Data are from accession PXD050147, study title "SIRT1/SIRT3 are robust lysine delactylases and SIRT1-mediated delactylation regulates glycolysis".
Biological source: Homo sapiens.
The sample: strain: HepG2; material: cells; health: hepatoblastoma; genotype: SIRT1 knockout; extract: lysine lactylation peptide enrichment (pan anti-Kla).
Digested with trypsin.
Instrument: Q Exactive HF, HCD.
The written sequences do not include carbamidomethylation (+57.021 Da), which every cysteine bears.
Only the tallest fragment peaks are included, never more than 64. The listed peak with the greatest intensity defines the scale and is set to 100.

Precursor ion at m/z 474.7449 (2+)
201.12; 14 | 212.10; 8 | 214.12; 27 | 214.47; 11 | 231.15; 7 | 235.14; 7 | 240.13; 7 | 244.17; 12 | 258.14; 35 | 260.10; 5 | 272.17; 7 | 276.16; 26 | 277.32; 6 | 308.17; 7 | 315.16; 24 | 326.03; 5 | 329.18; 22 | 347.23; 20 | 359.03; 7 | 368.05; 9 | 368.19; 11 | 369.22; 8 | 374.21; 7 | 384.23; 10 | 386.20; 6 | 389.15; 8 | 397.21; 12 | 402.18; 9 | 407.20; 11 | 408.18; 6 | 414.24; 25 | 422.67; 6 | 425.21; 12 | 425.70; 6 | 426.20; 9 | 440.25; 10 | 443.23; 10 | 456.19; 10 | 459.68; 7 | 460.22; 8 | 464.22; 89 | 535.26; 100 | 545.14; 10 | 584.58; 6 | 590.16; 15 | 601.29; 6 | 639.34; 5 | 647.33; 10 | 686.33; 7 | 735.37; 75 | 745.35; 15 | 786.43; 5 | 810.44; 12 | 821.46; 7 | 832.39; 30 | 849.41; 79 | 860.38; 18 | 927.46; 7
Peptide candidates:
#1 VNK(+72.02)AGMEK	fair
Assigned peaks: y5 at 535.26; y4 at 464.22; y7 at 849.41; y6 at 735.37; y2-H2O at 258.14; y7-NH3 at 832.39; b2 at 214.12; y2 at 276.16; b3 at 414.24; K(+72.02)AG internal at 329.18; y7++ at 425.21; b3-NH3 at 397.21; y3 at 407.20; y6++ at 368.19; AGME internal at 389.15; K(+72.02)AGM internal at 460.22; NK(+72.02)A internal at 386.20